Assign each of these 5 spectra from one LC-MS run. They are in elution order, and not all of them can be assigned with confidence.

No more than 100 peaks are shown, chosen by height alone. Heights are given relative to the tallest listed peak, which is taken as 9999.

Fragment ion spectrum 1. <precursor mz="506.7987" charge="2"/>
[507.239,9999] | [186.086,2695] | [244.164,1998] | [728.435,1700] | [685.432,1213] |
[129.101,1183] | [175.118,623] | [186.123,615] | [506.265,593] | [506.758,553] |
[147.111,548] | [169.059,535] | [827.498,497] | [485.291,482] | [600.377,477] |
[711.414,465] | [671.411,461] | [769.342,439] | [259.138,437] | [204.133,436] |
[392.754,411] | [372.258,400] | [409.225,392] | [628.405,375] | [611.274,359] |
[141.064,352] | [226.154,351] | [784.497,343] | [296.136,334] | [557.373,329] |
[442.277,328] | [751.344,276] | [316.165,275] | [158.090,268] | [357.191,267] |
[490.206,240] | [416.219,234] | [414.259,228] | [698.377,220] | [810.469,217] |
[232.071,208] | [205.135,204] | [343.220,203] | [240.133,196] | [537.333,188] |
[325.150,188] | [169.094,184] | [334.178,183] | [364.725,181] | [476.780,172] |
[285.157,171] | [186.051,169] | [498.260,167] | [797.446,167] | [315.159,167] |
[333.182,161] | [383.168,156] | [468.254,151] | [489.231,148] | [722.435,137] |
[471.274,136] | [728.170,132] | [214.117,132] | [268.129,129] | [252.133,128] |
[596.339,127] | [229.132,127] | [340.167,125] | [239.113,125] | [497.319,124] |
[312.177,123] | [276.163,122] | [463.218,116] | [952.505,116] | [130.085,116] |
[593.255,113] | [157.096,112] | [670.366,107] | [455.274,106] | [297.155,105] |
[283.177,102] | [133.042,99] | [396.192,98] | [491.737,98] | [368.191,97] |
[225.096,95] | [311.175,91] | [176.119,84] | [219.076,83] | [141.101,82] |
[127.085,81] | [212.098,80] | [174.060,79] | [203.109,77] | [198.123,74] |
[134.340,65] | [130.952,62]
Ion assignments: y(1) +K = 147.111 | y(2) +P = 244.164 | y(3) +K = 372.258 | y(5) +GK(+43.01) = 600.377 | y(6) +A = 671.411 | y(7) +G = 728.435 | y(7)²⁺ = 364.725 | y(8) +V = 827.498 | y(8)²⁺ = 414.259 | y(9)²⁺ +N = 471.274 | b(2) +AN = 186.086 | b(3) +V = 285.157 | y(1)-H2O = 129.101 | y(1)-NH3 = 130.085 | y(2)-H2O = 226.154 | y(7)-NH3 = 711.414 | y(8)-NH3 = 810.469 | b(2)-NH3 = 169.059 | b(3)-NH3 = 268.129 | b(4)-NH3 = 325.150 | b(5)-NH3 = 396.192 | a(2) = 158.090 | int VG = 157.096 | int NV-CO = 186.123 | int NV = 214.117
Best hit: ANVGAGK(+43.01)KPK [strong]

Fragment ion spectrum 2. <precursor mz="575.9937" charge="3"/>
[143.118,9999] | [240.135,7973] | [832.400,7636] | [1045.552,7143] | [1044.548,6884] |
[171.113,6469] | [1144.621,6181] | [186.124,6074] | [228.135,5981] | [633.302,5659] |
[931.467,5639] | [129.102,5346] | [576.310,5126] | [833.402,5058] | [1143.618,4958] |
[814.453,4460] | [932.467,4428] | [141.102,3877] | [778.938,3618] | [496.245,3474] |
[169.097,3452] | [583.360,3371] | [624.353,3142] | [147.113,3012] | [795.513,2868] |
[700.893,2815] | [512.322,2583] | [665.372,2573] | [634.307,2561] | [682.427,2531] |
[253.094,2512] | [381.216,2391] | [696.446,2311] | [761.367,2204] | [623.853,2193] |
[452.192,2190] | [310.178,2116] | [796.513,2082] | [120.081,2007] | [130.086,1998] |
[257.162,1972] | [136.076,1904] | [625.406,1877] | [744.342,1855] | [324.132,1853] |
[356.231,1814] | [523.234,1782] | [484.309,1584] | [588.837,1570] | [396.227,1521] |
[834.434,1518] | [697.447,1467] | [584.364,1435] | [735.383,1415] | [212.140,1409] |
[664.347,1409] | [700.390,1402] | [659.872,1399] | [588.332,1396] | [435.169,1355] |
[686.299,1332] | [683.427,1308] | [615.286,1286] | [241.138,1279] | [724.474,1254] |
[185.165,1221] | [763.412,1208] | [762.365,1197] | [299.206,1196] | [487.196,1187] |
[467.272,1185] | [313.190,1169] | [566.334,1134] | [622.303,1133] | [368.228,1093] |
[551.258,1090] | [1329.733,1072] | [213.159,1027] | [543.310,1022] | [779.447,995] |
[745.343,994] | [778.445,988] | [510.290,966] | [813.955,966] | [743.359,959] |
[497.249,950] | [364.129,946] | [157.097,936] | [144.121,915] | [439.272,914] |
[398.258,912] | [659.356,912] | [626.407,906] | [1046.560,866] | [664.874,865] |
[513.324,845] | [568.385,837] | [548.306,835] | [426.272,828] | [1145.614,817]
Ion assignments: y(1) +K = 147.113 | y(2) +Y = 310.178 | y(3) +A = 381.216 | y(4) +D = 496.245 | y(5) +H = 633.302 | y(6) +Q = 761.367 | y(7) +A = 832.400 | y(8) +V = 931.467 | y(9) +L = 1044.548 | y(10) +V = 1143.618 | y(11)²⁺ +K(+57.02) = 664.874 | y(12)²⁺ +A = 700.390 | y(14)²⁺ +GV = 778.445 | y(15)²⁺ +A = 813.955 | b(2) +VA = 171.113 | b(3) +G = 228.135 | b(6) +VAK(+57.02) = 583.360 | b(7) +V = 682.427 | b(8) +L = 795.513 | b(8)²⁺ = 398.258 | y(1)-H2O = 129.102 | y(1)-NH3 = 130.086 | y(5)-H2O = 615.286 | y(6)-H2O = 743.359 | y(6)-NH3 = 744.342 | b(6)-NH3 = 566.334 | a(2) = 143.118 | int GV = 157.097 | int VL-CO = 185.165 | int VL = 213.159 | int HD = 253.094 | int AK(+57.02) = 257.162 | int HDA = 324.132 | int VAK(+57.02) = 356.231 | int AQHD = 452.192 | int HDAY = 487.196 | imm Y = 136.076 | a(2) M+1 = 144.121 | y(4) M+1 = 497.249 | b(6) M+1 = 584.364 | y(5) M+1 = 634.307 | b(7) M+1 = 683.427 | y(6)-NH3 M+1 = 745.343 | y(6) M+1 = 762.365 | b(8) M+1 = 796.513 | y(7) M+1 = 833.402 | y(8) M+1 = 932.467 | y(9) M+1 = 1045.552 | y(9) M+2 = 1046.560 | y(10) M+1 = 1144.621
Best hit: VAGVAK(+57.02)VLVAQHDAYK [moderate]

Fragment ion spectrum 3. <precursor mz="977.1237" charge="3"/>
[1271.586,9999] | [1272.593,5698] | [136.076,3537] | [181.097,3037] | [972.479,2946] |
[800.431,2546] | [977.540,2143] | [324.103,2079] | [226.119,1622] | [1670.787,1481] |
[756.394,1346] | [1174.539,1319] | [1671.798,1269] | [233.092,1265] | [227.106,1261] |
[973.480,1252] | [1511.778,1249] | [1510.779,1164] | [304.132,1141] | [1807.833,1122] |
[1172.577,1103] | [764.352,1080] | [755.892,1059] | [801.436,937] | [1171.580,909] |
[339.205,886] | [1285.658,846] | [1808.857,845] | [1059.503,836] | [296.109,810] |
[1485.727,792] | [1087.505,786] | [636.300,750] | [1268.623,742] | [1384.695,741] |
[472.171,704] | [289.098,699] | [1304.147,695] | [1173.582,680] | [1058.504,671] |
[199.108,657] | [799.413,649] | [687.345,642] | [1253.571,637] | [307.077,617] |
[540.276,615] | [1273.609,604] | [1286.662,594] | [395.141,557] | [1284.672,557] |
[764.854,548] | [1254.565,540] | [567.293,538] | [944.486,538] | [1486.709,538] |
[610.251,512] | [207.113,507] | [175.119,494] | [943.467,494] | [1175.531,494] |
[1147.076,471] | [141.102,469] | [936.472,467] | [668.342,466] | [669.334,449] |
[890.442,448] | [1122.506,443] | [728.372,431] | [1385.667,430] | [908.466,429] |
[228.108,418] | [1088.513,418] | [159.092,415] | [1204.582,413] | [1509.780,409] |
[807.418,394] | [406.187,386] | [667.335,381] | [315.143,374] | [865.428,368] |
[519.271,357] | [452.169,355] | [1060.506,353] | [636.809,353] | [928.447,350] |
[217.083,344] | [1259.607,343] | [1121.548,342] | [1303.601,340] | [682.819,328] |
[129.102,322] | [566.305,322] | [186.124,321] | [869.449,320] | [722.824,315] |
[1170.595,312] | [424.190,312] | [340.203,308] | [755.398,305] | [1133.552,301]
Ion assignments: y(1) +R = 175.119 | y(4) +TYT = 540.276 | y(5) +F = 687.345 | y(6) +I = 800.431 | y(8) +GD = 972.479 | y(9) +D = 1087.505 | y(10) +S = 1174.539 | y(11) +P = 1271.586 | y(11)²⁺ = 636.300 | y(12) +I = 1384.695 | y(13) +T = 1485.727 | y(15) +GQ = 1670.787 | y(16) +H = 1807.833 | b(2) +YC(+57.02) = 324.103 | b(3) +A = 395.141 | b(4) +G = 452.169 | b(9) = 1122.506 | b(12)²⁺ +HGQ = 722.824 | y(5)-H2O = 669.334 | y(11)-H2O = 1253.571 | y(22)-NH3²⁺ = 1259.607 | b(13)-H2O²⁺ = 764.352 | a(2) = 296.109 | int C(+57.02)AG = 289.098 | int PSDGD = 472.171 | imm Y = 136.076 | imm W = 159.092 | b(13)-H2O²⁺ M+1 = 764.854 | y(6) M+1 = 801.436 | y(8) M+1 = 973.480 | y(9) M+1 = 1088.513 | y(11)-H2O M+1 = 1254.565 | y(11) M+1 = 1272.593 | y(15) M+1 = 1671.798
Best hit: YC(+57.02)AGWADK(+57.02)IHGQTIPSDGDIFTYTR [moderate]

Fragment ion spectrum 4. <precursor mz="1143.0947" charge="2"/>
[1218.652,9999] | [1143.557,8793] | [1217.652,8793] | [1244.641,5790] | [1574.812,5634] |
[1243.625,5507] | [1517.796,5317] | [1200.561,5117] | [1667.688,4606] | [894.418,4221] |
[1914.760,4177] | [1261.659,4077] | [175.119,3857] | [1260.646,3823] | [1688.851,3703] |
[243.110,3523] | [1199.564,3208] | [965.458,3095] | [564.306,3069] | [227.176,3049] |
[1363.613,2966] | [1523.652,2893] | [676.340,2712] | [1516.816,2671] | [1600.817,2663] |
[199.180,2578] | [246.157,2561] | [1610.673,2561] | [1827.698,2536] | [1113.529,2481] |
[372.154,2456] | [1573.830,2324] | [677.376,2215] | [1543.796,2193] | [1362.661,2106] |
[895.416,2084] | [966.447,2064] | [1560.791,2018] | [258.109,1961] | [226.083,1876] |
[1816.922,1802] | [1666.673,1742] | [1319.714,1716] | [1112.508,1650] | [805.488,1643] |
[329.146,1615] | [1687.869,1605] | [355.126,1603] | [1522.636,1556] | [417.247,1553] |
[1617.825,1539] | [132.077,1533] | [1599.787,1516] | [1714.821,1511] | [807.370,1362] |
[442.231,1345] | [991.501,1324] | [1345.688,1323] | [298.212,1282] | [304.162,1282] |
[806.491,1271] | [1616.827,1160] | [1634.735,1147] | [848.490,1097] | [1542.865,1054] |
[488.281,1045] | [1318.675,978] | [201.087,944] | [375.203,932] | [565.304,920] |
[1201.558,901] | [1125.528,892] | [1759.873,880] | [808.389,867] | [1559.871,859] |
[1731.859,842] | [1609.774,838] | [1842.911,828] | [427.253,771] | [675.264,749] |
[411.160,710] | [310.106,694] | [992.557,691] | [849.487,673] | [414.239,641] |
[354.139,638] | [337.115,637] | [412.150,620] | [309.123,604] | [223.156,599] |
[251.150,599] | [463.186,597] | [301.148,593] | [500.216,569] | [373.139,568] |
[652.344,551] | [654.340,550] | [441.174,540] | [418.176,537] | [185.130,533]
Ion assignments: none
Best hit: unassigned

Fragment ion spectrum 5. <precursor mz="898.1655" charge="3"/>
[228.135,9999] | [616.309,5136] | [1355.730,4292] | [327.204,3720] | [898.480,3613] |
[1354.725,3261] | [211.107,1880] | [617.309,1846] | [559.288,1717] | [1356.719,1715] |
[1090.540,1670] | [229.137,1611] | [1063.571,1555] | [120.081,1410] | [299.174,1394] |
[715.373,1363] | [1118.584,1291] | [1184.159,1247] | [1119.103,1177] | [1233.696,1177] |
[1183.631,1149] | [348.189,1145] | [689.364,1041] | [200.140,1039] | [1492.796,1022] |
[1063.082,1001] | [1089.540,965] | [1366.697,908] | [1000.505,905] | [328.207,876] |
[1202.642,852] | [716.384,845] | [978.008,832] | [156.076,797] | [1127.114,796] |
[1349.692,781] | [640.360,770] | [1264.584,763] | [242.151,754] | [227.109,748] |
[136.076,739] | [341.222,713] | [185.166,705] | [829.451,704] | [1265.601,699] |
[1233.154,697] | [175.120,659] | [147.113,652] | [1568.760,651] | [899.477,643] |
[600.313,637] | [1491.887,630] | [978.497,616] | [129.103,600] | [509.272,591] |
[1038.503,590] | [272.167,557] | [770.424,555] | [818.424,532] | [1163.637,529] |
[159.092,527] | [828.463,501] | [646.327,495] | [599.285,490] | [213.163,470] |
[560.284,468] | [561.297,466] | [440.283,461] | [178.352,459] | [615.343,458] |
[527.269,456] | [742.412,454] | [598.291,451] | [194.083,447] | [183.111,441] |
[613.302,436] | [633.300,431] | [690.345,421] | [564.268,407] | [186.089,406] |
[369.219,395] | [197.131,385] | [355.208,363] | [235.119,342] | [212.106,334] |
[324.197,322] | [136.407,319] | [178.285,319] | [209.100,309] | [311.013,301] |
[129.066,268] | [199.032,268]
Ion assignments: y(1) +K = 147.113 | y(4) +GSG = 348.189 | y(6) +PN = 559.288 | y(7) +G = 616.309 | y(8) +V = 715.373 | y(9) +L = 828.463 | y(15) = 1354.725 | b(2) +VQ = 228.135 | b(3) +V = 327.204 | b(4) +L = 440.283 | y(1)-H2O = 129.103 | y(7)-H2O = 598.291 | y(7)-NH3 = 599.285 | y(13)-NH3 = 1183.631 | b(2)-NH3 = 211.107 | b(23)-H2O²⁺ = 1163.637 | a(2) = 200.140 | int VL-CO = 185.166 | int QG = 186.089 | int PN = 212.106 | int VL = 213.163 | int HP = 235.119 | int LQ = 242.151 | int LQG = 299.174 | imm F = 120.081 | b(2) M+1 = 229.137 | b(3) M+1 = 328.207 | y(7) M+1 = 617.309 | y(15) M+1 = 1355.730
Best hit: VQVLQGLTFTLHPGTVTALVGPNGSGK as its M+1 isotope [very weak]

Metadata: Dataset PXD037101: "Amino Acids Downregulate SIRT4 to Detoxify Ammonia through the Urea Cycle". Biological source: Mus musculus. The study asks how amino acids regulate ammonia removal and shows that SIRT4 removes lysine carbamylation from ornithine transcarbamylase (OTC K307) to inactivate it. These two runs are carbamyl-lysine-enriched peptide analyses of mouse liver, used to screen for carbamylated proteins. Sample details: material: liver; extract: carbamyl-lysine peptide immunoenrichment. Proteins were cut into peptides with trypsin. Instrument = Orbitrap Fusion Lumos; fragmentation = HCD.